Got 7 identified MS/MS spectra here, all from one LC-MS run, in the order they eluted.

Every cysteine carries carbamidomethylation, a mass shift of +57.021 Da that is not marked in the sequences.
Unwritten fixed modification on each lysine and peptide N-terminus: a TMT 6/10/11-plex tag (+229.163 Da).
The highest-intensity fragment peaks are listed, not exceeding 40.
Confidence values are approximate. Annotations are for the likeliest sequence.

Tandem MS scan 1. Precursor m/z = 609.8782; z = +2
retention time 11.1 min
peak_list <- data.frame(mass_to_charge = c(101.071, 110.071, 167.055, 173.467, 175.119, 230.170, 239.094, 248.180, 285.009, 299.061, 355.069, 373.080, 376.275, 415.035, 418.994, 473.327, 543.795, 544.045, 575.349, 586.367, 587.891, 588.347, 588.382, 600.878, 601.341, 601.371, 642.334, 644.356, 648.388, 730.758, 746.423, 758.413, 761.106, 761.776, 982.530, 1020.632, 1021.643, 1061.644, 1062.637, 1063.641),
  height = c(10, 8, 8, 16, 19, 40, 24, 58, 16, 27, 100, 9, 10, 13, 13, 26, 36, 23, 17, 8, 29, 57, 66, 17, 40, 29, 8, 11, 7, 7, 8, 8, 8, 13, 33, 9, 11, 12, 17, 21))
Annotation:
- cleaved tag, 230.170
- precursor-NH3++, 601.371
- y2, 473.327
- precursor-H2O++, 600.878
- y1, 376.275
- b6, 746.423
Sequence: ASSVTAPK [0.90]
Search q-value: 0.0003 | Measured neutral mass: 1217.742 Da | Stretches of unproven order: A1-A6

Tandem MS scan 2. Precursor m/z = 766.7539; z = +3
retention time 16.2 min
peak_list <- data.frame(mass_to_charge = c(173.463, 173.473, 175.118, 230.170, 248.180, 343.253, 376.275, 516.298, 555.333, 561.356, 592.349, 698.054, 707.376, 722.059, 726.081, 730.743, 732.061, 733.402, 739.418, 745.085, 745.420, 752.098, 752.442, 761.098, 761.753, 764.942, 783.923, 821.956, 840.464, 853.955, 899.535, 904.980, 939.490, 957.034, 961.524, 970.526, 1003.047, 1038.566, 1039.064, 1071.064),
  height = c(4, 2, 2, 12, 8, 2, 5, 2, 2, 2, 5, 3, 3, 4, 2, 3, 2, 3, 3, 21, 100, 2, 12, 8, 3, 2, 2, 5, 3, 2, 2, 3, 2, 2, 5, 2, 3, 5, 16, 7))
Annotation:
- precursor-CH4SO+++, 745.420
- cleaved tag, 230.170
- y3, 592.349
- y1, 376.275
- b6, 961.524
- y4, 707.376
- y11++, 840.464
- y9++, 733.402
- y12++, 904.980
- b11++, 853.955
- b3-CH4SO, 555.333
- y10++, 783.923
Sequence: M(+15.99)LEITQTGKDDSEK [0.90]
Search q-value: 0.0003 | Measured neutral mass: 2297.240 Da | Stretches of unproven order: M1-L2, T7-D10, S12-E13

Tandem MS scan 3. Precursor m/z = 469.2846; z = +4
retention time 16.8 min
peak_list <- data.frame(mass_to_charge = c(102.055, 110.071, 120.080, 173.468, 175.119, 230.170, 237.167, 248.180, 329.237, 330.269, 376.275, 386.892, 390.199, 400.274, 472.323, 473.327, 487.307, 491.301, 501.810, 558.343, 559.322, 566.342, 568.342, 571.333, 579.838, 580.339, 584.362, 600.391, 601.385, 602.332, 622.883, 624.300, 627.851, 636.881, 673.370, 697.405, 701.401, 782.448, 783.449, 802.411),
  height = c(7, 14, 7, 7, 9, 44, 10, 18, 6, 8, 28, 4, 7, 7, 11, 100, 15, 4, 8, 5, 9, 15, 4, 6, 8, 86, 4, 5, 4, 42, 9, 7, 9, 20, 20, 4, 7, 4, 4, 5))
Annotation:
- y2, 473.327
- b7++, 580.339
- cleaved tag, 230.170
- b4, 602.332
- y1, 376.275
- b5, 673.370
- b8++, 636.881
- b3, 487.307
- y2++, 237.167
- b9++, 701.401
- E immonium, 102.055
- b2, 400.274
- b7-H2O++, 571.333
- b1, 329.237
- EKL internal, 600.391
- AEK internal, 558.343
- b6, 802.411
- y3-H2O, 584.362
- y6++, 601.385
Sequence: VASDAEKLEPK [0.99]
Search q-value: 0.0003 | Measured neutral mass: 1873.109 Da | Stretches of unproven order: none

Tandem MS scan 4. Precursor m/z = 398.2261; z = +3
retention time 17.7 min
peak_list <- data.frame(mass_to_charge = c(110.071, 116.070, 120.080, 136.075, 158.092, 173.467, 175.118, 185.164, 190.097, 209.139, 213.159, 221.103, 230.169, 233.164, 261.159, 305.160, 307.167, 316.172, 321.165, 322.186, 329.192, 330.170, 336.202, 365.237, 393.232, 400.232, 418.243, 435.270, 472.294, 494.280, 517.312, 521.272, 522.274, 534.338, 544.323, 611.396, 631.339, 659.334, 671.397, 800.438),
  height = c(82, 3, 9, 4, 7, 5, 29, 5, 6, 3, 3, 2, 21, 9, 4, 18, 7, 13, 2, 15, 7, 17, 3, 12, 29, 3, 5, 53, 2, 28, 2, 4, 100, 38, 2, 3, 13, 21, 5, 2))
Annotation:
- b2, 522.274
- H immonium, 110.071
- y3, 435.270
- y4, 534.338
- y1, 175.118
- b1, 393.232
- a2, 494.280
- b3, 659.334
- cleaved tag, 230.169
- y2-NH3, 305.160
- b3++, 330.170
- y2, 322.186
- a3, 631.339
- a1, 365.237
- F immonium, 120.080
- LF-CO internal, 233.164
- y1-NH3, 158.092
- y3-NH3, 418.243
- VL-CO internal, 185.164
- y5, 671.397
- LF internal, 261.159
- Y immonium, 136.075
- VL internal, 213.159
- y5++, 336.202
- y4-NH3, 517.312
- b3-H2O++, 321.165
- y6, 800.438
Sequence: YEHVLFR [0.99]
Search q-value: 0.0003 | Measured neutral mass: 1191.656 Da | Stretches of unproven order: none

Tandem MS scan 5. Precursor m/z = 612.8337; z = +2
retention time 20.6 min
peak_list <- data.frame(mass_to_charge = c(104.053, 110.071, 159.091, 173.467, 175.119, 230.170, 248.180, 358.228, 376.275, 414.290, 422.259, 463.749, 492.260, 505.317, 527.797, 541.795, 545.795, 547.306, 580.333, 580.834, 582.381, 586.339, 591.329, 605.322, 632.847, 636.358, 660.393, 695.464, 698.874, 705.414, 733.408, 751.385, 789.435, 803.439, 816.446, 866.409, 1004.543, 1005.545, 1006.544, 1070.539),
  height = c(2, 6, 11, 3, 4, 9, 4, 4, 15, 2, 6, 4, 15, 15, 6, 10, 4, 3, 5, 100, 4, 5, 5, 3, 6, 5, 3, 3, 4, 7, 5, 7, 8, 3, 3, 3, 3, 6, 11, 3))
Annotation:
- precursor-CH4SO++, 580.834
- y4, 492.260
- cleaved tag, 230.170
- a4, 705.414
- b3, 586.339
- b4, 733.408
- y1, 175.119
- b1, 358.228
- y7-CH4SO, 803.439
- b5-CH4SO, 816.446
- M immonium, 104.053
Sequence: QVEFM(+15.99)LGR [0.90]
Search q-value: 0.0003 | Measured neutral mass: 1223.653 Da | Stretches of unproven order: V2-E3, M5-G7

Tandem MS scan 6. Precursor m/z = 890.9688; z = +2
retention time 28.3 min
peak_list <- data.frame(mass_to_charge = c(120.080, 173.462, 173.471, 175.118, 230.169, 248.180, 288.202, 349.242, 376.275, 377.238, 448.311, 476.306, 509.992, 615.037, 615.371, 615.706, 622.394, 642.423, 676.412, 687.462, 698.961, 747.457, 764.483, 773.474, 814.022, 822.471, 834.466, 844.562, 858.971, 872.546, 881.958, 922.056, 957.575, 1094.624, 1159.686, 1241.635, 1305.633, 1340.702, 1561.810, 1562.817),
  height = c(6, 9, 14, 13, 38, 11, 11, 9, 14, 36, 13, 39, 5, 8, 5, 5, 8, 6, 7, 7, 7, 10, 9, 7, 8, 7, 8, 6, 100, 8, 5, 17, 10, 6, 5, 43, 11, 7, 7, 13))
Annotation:
- precursor-CH4SO++, 858.971
- y11-CH4SO, 1241.635
- b2, 476.306
- cleaved tag, 230.169
- b1, 377.238
- a2, 448.311
- y1, 175.118
- y2, 288.202
- y11, 1305.633
- a1, 349.242
- b6, 872.546
- y12-CH4SO, 1340.702
- b5, 773.474
- F immonium, 120.080
- precursor-H2O++, 881.958
Sequence: FVPSLVM(+15.99)SEEEIR [0.99]
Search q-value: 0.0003 | Measured neutral mass: 1779.923 Da | Stretches of unproven order: P3-L5, M7-E11

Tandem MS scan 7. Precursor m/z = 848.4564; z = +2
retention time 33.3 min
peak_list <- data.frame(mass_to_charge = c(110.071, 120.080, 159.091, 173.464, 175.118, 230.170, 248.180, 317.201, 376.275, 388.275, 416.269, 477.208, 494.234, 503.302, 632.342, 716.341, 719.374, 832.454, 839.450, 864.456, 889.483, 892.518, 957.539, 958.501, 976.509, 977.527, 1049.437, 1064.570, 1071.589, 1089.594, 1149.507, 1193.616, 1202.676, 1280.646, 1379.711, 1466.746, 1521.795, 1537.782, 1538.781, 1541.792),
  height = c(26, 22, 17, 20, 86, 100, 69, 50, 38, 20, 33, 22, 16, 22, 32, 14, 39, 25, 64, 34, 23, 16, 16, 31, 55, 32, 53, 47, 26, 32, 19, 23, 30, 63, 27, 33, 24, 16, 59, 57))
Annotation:
- cleaved tag, 230.170
- y1, 175.118
- precursor-H2O++, 839.450
- y12, 1280.646
- b8, 976.509
- b1, 317.201
- y10, 1064.570
- b5, 719.374
- y8, 864.456
- b2, 416.269
- b4, 632.342
- b9, 1089.594
- b8-H2O, 958.501
- b10, 1202.676
- y13, 1379.711
- b9-H2O, 1071.589
- b6, 832.454
- b13, 1521.795
- b7, 889.483
- y11, 1193.616
- b3, 503.302
- F immonium, 120.080
- y4-NH3, 477.208
- a2, 388.275
- y4, 494.234
Sequence: SVSESLGSILFGDR [0.99]
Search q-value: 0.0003 | Measured neutral mass: 1694.898 Da | Stretches of unproven order: F11-D13

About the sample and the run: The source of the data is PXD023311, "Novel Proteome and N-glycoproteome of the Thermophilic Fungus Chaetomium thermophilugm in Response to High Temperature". The sample material stems from Thermochaetoides thermophila. The peptides come from proteins digested with trypsin. Acquired on Q Exactive Plus with HCD.